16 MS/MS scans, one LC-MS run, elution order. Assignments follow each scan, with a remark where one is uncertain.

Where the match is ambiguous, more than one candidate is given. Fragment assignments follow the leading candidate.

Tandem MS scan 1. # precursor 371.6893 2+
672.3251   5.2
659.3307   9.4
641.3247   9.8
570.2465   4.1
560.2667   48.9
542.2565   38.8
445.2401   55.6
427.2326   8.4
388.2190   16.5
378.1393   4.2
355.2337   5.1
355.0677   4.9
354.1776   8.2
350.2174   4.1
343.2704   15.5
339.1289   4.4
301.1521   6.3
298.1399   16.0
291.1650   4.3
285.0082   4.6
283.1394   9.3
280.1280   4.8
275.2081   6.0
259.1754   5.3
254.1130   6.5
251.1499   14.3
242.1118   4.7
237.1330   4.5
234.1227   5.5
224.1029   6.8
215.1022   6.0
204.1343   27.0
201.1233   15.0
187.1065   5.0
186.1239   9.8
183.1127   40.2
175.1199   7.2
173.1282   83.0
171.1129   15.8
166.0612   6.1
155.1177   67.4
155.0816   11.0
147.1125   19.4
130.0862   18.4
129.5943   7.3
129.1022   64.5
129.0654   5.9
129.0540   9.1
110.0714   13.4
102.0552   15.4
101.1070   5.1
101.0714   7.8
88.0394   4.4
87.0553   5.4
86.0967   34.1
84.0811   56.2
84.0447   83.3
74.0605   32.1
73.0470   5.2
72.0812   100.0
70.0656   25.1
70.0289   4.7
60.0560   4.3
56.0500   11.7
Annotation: y1 at 147.11, y2 at 204.13, y3 at 291.17, y4 at 388.22, y5 at 445.24, y6 at 560.27, y7 at 659.33, b2 at 183.11, b3 at 298.14, y1-18 at 129.10, y1-17 at 130.09, y2-18 at 186.12, y2-17 at 187.11, y5-18 at 427.23, y6-18 at 542.26, y7-18 at 641.32, b3-18 at 280.13, a1 at 56.05, a2 at 155.12, internal-GP at 155.08, internal-VD at 215.10, internal-GPS-18 at 224.10, internal-GPS at 242.11, imm. P at 70.07, imm. V at 72.08, imm. K-17 at 84.08, imm. D at 88.04, imm. K at 101.11
Suggested sequence: T[Dehydrated]VDGPSGK
Confidence: 50%
Alternatives: TVD[Dehydrated]GPSGK [40%]; anything else [10%]
Too few site-determining ions to place the modification firmly.

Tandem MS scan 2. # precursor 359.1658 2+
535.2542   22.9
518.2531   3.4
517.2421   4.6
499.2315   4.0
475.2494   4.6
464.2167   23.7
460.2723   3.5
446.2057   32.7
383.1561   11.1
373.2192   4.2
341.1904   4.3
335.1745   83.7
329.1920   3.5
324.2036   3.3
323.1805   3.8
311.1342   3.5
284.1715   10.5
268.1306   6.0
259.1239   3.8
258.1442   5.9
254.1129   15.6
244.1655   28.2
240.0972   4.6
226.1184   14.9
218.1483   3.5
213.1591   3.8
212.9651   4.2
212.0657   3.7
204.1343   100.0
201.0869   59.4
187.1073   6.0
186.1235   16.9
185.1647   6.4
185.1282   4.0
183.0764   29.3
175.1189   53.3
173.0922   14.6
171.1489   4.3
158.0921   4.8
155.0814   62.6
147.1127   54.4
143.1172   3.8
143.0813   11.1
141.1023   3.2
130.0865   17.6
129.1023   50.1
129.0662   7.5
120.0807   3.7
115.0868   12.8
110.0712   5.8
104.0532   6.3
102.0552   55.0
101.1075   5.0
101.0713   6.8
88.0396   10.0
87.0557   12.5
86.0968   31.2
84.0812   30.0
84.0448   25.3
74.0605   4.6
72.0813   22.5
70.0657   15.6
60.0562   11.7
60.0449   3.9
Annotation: no assignments
Suggested sequence: no confident match

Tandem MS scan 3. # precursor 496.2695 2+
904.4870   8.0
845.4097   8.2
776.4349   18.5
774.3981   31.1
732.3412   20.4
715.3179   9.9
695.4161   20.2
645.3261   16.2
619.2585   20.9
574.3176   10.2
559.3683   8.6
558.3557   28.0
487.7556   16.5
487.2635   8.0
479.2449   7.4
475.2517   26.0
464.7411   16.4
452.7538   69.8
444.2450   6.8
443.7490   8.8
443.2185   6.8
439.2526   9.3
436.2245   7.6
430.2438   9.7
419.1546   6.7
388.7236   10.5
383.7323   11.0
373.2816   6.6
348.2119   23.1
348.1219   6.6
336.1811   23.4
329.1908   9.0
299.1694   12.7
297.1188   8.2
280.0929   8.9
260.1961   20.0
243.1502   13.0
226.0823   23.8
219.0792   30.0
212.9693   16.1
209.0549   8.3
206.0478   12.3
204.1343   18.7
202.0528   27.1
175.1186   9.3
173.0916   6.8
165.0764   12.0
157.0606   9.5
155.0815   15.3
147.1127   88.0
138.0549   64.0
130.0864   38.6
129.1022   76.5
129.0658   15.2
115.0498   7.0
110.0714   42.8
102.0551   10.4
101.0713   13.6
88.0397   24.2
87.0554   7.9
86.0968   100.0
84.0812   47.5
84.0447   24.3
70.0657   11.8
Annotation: y1 at 147.11, y2 at 260.20, y3 at 373.28, y5 at 558.36, y6 at 695.42, y6^2 at 348.21, y7^2 at 383.73, y8^2 at 439.25, b2 at 226.08, b3 at 297.12, b6 at 619.26, b7 at 732.34, y1-18 at 129.10, y1-17 at 130.09, b2-17 at 209.05, b3-17 at 280.09, b7-17 at 715.32, a1 at 87.06, precursor-18^2 at 487.26, precursor-17^2 at 487.76, internal-GQL at 299.17, imm. Q-17 at 84.04, imm. K-17 at 84.08, imm. L/I at 86.10, imm. Q at 101.07, imm. H at 110.07
Suggested sequence: NQ[Ammonia-loss]AHGQLLK
Confidence: 40%
Alternatives: N[Ammonia-loss]QAHGQLLK [30%]; anything else [30%]
Too few site-determining ions to place the modification firmly.

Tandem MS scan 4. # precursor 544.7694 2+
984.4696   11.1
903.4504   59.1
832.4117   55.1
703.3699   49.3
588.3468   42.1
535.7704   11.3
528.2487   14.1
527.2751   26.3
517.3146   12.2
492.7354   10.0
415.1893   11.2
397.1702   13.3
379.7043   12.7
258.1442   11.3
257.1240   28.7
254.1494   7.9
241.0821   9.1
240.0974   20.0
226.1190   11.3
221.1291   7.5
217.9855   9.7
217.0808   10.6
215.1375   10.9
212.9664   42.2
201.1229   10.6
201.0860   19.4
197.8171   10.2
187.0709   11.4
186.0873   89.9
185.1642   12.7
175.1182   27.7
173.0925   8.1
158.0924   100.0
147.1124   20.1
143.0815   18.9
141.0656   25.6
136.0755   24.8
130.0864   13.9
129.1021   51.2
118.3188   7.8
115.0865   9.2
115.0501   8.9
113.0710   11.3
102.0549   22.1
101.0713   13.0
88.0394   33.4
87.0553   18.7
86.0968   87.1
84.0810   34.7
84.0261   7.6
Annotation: y1 at 175.12, y4 at 517.31, y5 at 588.35, y6 at 703.37, y7 at 832.41, y8 at 903.45, b2 at 186.09, b3 at 257.12, b3-17 at 240.10, a1 at 87.06, a2 at 158.09, precursor-18^2 at 535.77, internal-AA-28 at 115.09, internal-AA at 143.08, internal-AE-28 at 173.09, internal-DA at 187.07, internal-AE at 201.09, internal-TL at 215.14, imm. L/I at 86.10, imm. D at 88.04, imm. Q at 101.07, imm. E at 102.05
Suggested sequence: NAAEDAQTLR
Confidence: 99%
Alternatives: none in contention
Modifications: none; Order not shown by the fragments: N1-A2, Q7-L9

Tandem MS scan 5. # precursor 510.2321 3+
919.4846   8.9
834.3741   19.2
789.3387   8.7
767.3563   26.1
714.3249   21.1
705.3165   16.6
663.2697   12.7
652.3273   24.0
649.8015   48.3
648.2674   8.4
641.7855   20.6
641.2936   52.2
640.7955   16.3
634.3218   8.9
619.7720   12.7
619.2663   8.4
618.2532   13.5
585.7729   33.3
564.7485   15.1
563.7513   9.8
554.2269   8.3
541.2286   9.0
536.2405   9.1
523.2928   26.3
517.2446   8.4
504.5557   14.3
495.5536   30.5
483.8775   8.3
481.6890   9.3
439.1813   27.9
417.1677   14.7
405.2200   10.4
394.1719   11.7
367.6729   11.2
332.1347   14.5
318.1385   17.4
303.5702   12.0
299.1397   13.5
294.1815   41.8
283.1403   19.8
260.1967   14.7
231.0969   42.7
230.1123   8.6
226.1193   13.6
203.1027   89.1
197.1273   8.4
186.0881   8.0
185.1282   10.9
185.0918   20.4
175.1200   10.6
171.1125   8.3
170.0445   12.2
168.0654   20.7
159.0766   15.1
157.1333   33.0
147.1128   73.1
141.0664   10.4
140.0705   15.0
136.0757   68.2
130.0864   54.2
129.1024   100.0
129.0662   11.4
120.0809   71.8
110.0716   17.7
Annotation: y1 at 147.11, y2 at 294.18, y4 at 523.29, y5 at 652.33, y6 at 789.34, y10^2 at 585.77, y11^2 at 649.80, y12^2 at 714.32, b2 at 231.10, b6 at 641.29, y1-18 at 129.10, y1-17 at 130.09, y5-18 at 634.32, y11-18^2 at 640.80, y12-18^2 at 705.32, a2 at 203.10, precursor-17^3 at 504.56, internal-QG at 186.09, internal-PQ at 226.12, internal-TQ at 230.11, internal-QGP at 283.14, imm. F at 120.08
Suggested sequence: TEQGPQVDETQFK, carrying a sodium ion in place of a proton (+21.982 Da) at an undetermined site
Confidence: 90%
Alternatives: none in contention

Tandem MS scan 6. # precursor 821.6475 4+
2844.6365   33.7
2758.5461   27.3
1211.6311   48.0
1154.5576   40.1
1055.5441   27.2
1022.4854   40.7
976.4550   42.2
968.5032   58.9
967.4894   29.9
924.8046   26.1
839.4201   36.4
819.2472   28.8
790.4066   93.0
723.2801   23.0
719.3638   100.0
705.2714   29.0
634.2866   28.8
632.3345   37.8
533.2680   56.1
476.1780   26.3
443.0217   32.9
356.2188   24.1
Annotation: y4 at 533.27, y5 at 632.33, y6 at 719.36, y7 at 790.41, y9 at 976.46, y28^3 at 1022.49, b9 at 968.50, b10 at 1055.54, b18^2 at 967.49
Suggested sequence: SESIRPALNSPVERPNGEQEDGEASVQTER as its M+2 isotope
Confidence: 85%
Alternatives: anything else [15%]
Modifications: none; Order not shown by the fragments: S1-E2, S3-N9, P11-E18, Q19-D21, G22-E23, Q27-R30

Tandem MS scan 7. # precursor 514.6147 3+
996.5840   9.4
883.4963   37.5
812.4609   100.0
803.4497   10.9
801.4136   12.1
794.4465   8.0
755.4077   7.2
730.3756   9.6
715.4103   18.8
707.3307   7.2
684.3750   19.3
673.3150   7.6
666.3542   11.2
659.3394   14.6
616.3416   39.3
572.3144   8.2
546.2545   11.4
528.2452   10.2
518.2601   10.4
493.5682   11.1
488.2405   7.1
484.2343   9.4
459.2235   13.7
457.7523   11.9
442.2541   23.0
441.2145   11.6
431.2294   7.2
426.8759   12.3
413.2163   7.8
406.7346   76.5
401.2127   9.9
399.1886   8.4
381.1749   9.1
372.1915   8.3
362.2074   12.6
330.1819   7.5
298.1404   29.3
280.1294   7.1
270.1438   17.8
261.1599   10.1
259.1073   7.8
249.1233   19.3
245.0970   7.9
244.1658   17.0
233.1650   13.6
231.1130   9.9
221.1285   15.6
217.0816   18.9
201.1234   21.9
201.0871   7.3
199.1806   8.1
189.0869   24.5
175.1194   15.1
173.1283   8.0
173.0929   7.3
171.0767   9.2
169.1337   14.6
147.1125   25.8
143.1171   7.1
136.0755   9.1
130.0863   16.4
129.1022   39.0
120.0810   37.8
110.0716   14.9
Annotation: y1 at 147.11, y5 at 616.34, y6 at 715.41, y7 at 812.46, y7^2 at 406.73, y8 at 883.50, y8^2 at 442.25, y9 at 996.58, b2 at 217.08, b4 at 399.19, b5 at 546.25, b6 at 659.34, b7 at 730.38, y1-18 at 129.10, y1-17 at 130.09, y7-18 at 794.45, b3-18 at 298.14, b4-18 at 381.17, b5-18 at 528.25, a2 at 189.09, a5 at 518.26, internal-VT-28 at 173.13, internal-VT at 201.12, internal-T[Dehydrated]F at 231.11, internal-FL-28 at 233.17, internal-FL at 261.16, internal-VT[Dehydrated]F at 330.18, internal-EVT[Dehydrated]F at 459.22, internal-PVTRPD at 666.35, imm. F at 120.08
Suggested sequence: SEVT[Dehydrated]FLAPVTRPDK
Confidence: 65%
Alternatives: SE[Dehydrated]VTFLAPVTRPDK [10%]; S[Dehydrated]EVTFLAPVTRPDK [5%]; anything else [20%]
Too few site-determining ions to place the modification firmly.

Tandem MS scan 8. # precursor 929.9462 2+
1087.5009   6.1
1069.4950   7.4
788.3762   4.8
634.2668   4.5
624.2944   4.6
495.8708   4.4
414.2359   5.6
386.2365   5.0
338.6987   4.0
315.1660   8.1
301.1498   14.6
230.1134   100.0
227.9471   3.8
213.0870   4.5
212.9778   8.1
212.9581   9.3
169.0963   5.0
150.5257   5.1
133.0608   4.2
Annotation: y1 at 133.06, y2 at 230.11, y3 at 301.15, b3 at 315.17, b4 at 414.24, y2-17 at 213.09, y11-17 at 1087.50, a4 at 386.24, internal-AP at 169.10
Suggested sequence: SLNVEPDGTGLTC[Propionamide]SLAPN
Confidence: 90%
Alternatives: none in contention
Modifications: propionamide on C13; Order not shown by the fragments: S1-N3, E5-L15

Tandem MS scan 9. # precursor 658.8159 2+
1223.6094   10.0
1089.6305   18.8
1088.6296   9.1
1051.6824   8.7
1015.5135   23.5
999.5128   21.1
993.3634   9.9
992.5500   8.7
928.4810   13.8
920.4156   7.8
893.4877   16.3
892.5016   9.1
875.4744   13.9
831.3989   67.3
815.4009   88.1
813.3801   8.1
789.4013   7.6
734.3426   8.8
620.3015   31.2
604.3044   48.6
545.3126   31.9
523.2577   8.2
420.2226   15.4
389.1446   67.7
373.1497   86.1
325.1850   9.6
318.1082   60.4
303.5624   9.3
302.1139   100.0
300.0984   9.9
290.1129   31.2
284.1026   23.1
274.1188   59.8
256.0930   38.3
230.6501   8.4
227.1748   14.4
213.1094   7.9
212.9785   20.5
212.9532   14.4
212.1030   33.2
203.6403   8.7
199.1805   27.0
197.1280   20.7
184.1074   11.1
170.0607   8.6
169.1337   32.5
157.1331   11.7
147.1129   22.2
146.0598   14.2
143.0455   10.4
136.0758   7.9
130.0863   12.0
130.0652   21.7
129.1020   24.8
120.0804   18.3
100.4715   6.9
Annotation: y1 at 147.11, y3 at 420.22, y5 at 604.30, y7 at 815.40, y8 at 928.48, y9 at 999.51, b2 at 318.11, b3 at 389.14, y1-18 at 129.10, y1-17 at 130.09, b2-18 at 300.10, a2 at 290.11, internal-LPN at 325.19
Suggested sequence: DW[Oxidation]ALPNPSWSK
Confidence: 40%
Alternatives: DWALPNP[Oxidation]SWSK [15%]; DWALPNPSW[Oxidation]SK [15%]; anything else [30%]
Too few site-determining ions to place the modification firmly.

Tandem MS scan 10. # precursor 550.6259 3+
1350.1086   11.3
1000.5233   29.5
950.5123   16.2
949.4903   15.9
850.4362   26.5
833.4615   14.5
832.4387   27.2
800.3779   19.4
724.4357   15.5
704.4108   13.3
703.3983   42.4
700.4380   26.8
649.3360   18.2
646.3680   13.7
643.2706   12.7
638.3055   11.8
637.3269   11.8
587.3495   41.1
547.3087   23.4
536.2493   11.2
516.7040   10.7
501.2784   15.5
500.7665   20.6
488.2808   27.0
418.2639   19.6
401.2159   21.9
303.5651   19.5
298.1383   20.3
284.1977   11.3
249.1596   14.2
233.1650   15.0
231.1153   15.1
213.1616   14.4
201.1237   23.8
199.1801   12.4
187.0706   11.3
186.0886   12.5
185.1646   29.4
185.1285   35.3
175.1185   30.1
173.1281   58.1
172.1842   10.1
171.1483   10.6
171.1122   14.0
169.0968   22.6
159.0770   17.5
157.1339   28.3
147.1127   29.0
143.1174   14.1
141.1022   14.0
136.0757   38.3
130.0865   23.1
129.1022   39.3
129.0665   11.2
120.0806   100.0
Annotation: y1 at 147.11, y4 at 418.26, y5 at 547.31, y6 at 646.37, y7 at 703.40, y8 at 832.44, y10 at 1000.52, y10^2 at 500.77, b2 at 185.13, b3 at 284.20, b6 at 649.34, y1-18 at 129.10, y1-17 at 130.09, y4-17^2 at 201.12, a2 at 157.13, internal-PAE at 298.14, imm. F at 120.08
Suggested sequence: IAVMSFPAEGVESAIK as its M+1 isotope
Confidence: 99%
Alternatives: none in contention
Modifications: none; Order not shown by the fragments: I1-A2, M4-F6, P7-A8, S13-I15

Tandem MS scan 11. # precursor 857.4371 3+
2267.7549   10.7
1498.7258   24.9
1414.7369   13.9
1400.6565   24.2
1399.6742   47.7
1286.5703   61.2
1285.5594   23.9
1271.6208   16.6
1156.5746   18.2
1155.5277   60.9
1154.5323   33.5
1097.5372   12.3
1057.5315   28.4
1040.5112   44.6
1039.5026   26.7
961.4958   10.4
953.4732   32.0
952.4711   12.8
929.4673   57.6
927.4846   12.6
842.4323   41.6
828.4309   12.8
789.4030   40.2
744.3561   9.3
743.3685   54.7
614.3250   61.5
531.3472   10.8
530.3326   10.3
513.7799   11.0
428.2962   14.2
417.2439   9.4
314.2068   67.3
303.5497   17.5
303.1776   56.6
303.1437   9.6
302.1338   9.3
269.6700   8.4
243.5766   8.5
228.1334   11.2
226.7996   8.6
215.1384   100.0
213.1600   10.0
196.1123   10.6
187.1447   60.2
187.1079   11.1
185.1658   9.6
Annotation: y2 at 303.18, y5 at 614.33, y6 at 743.37, y7 at 842.43, y8 at 929.47, y9 at 1057.53, y10 at 1156.57, y11 at 1271.62, b8 at 828.43, b9 at 927.48, b14 at 1414.74, y9-18 at 1039.50, y9-17 at 1040.51, internal-SVD at 302.13
Suggested sequence: AVFPQN[Deamidated]GLVVSSVDVQSVEPVDQR
Confidence: 85%
Alternatives: AVFPQ[Deamidated]NGLVVSSVDVQSVEPVDQR [5%]
Too few site-determining ions to place the modification firmly.
Modifications: deamidation on N6; Order not shown by the fragments: A1-L8, V10-V13, P20-D22, Q23-R24

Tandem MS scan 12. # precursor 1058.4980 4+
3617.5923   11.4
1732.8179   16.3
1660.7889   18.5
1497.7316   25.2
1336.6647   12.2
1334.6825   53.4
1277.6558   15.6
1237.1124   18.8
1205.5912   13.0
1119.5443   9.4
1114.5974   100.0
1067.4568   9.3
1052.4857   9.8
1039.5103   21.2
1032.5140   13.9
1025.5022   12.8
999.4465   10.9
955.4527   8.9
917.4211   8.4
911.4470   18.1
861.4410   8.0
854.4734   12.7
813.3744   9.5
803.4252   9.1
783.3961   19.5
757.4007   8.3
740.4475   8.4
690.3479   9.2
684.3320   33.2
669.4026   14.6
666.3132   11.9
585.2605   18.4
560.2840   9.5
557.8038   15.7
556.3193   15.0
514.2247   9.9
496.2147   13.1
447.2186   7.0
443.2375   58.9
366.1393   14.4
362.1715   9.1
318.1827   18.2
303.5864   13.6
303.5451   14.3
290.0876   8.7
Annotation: y4 at 443.24, y5 at 556.32, y6 at 669.40, y7 at 740.45, y8 at 854.47, y10 at 1114.60, y10^2 at 557.80, y11 at 1277.66, y12 at 1334.68, y13 at 1497.73, y14 at 1660.79, b7 at 514.22, b8 at 585.26, b9 at 684.33, b10 at 783.40, b11 at 911.45, b12 at 1039.51, b7-18 at 496.21, b9-18 at 666.31, b13-17 at 1119.54, b14-18 at 1205.59, internal-PYT at 362.17
Suggested sequence: GGGAAEAAVVQQPSYVYSC[Propionamide]DPYTLAYYGYPYNALIGPNR as its M+1 isotope
Confidence: 90%
Alternatives: none in contention
Modifications: propionamide on C19; Order not shown by the fragments: G1-A7, P13-A25, P30-Y31, G36-R39

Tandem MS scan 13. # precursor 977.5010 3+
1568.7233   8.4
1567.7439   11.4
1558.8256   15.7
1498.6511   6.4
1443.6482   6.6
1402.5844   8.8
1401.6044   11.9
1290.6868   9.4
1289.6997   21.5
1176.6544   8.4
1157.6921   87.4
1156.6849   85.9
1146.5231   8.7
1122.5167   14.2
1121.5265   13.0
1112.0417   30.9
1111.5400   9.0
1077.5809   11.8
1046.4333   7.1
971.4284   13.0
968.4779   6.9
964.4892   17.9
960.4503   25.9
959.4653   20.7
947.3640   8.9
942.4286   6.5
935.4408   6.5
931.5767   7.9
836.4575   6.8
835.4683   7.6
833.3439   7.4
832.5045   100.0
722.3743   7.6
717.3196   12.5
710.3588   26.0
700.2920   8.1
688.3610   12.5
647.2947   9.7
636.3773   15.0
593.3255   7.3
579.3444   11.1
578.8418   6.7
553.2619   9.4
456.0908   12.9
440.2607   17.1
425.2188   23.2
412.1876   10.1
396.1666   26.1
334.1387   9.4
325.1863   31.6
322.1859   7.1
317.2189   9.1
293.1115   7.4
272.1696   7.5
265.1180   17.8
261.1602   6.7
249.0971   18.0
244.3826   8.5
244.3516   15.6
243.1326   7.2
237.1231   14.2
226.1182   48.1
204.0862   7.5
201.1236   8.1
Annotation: y2 at 272.17, y4 at 440.26, y6 at 636.38, y8 at 832.50, y9 at 931.58, y11 at 1156.68, y11^2 at 578.84, b2 at 265.12, b3 at 412.19, b12 at 1401.60, a2 at 237.12, internal-PQV at 325.19, y11^2 M+1 at 579.34, y11 M+1 at 1157.69
Suggested sequence: TYFYNPDDASVQWALPQVPVPVPAPR as its M+3 isotope
Confidence: 85%
Alternatives: anything else [15%]
Modifications: none; Order not shown by the fragments: T1-Y2, Y4-Q12, W13-L15, P16-Q17, P19-V20, P21-V22, P23-A24, P25-R26

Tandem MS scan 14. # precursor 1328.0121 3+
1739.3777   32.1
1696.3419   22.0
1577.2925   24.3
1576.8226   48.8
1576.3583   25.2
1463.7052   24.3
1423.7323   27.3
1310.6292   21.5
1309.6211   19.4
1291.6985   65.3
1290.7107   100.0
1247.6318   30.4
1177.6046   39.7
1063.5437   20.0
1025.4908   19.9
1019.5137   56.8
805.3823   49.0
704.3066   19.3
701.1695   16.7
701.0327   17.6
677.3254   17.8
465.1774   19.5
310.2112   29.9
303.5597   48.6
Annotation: y5 at 677.33, y6 at 805.38, y8 at 1019.51, y10 at 1247.63, y12 at 1463.71, b11 at 1177.60, b12 at 1290.71, internal-IPV at 310.21
Suggested sequence: TTPLHSEALLNIPVLVLDVNDDFSEEVTIQEELMR as its M+2 isotope
Confidence: 50%
Alternatives: TTPLHSEALLNIPVLVLDVN[Deamidated]DDFSEEVTIQEELMR as its M+1 isotope [5%]; anything else [45%]
A deamidated peptide is hard to tell from a heavier isotope of the unmodified one.

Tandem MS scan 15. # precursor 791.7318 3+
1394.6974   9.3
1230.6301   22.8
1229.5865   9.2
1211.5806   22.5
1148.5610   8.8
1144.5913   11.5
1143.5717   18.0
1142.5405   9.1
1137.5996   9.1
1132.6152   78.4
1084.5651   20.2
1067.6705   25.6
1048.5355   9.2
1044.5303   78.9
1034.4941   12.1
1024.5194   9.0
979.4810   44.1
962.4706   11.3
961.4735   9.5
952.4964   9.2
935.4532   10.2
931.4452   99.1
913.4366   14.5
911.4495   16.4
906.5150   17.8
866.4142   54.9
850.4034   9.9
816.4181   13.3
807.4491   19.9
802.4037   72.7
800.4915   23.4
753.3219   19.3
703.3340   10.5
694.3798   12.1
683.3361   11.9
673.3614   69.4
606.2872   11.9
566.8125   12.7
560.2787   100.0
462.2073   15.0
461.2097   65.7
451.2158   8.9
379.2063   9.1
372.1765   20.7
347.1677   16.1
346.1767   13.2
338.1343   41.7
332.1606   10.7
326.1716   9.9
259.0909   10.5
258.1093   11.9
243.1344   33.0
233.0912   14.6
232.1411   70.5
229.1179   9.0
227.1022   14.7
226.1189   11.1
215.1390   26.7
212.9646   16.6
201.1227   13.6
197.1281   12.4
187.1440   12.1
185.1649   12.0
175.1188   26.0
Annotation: y1 at 175.12, y2 at 232.14, y3 at 347.17, y4 at 461.21, y5 at 560.28, y6 at 673.36, y7 at 802.40, y8 at 931.45, y9 at 1044.53, y11 at 1230.63, b6 at 753.32, b8 at 979.48, b9 at 1142.54, b10 at 1229.59, y8-18 at 913.44, b8-18 at 961.47, b8-17 at 962.47, b10-18 at 1211.58, internal-LE-28 at 215.14, internal-LE at 243.13, internal-QE at 258.11, internal-EE at 259.09, internal-LEE at 372.18
Suggested sequence: YGFQEQLLYSVLEELVNDGR as its M+1 isotope
Confidence: 99%
Alternatives: none in contention
Modifications: none; Order not shown by the fragments: Y1-Q6

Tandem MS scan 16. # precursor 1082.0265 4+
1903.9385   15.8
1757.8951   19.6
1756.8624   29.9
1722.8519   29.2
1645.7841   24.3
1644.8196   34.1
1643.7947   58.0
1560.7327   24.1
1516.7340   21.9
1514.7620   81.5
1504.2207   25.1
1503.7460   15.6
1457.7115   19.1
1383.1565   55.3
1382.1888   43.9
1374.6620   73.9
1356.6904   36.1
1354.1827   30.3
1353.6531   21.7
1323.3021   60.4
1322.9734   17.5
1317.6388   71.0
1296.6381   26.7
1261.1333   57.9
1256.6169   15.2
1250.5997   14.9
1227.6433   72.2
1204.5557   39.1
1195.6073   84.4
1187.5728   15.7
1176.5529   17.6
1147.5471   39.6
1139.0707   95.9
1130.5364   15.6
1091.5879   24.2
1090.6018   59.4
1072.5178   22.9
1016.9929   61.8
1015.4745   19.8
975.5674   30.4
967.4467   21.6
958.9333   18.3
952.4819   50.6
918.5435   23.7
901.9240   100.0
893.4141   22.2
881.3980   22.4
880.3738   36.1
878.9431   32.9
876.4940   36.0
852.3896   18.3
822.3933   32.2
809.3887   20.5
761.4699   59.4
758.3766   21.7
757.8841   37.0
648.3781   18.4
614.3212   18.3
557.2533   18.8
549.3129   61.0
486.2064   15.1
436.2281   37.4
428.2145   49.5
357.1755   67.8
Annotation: y4 at 436.23, y5 at 549.31, y6 at 648.38, y7 at 761.47, y8 at 876.49, y9 at 975.57, y10 at 1090.60, y11 at 1227.64, y11^2 at 614.32, y12 at 1356.69, y13 at 1457.71, y14 at 1514.76, y14^2 at 757.88, y15 at 1643.79, y15^2 at 822.39, y16 at 1756.86, y16^2 at 878.94, y17 at 1903.94, y17^2 at 952.48, y18^2 at 1016.99, y20^2 at 1139.07, y21^2 at 1195.61, y22^2 at 1261.13, y23^2 at 1296.64, y24^2 at 1353.65, y25^2 at 1382.19, y27^2 at 1503.75, y37^3 at 1322.97, b3 at 357.18, b4 at 428.21, b5 at 557.25, b8 at 880.37, b11 at 1147.55, b12 at 1204.56, b13 at 1317.64, b14 at 1374.66, b15 at 1560.73, b16^2 at 809.39, b18^2 at 901.92, b19^2 at 967.45, y20-17^2 at 1130.54, b18-17^2 at 893.41, b19-17^2 at 958.93, b20-17^2 at 1015.47, y37^3 M+1 at 1323.30
Suggested sequence: DLQAEADHPGIGLGWGNAMLLMEFIEGTEHDVDLVLFGGR as its M+2 isotope
Confidence: 98%
Alternatives: none in contention
Modifications: none; Order not shown by the fragments: D1-Q3, A6-H8, P9-I11, L21-M22, F37-R40

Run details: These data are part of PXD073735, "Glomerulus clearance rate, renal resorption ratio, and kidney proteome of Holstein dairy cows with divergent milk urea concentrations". Organism: Bos taurus. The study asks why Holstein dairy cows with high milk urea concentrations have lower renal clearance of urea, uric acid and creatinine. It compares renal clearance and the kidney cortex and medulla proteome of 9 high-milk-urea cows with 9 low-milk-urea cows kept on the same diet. Sample details: strain: German Holstein; material: kidney cortex and medulla; medium: total mixed ration, 15% crude protein. Digestion enzyme: trypsin. Tandem mass spectra were obtained on Q Exactive HF.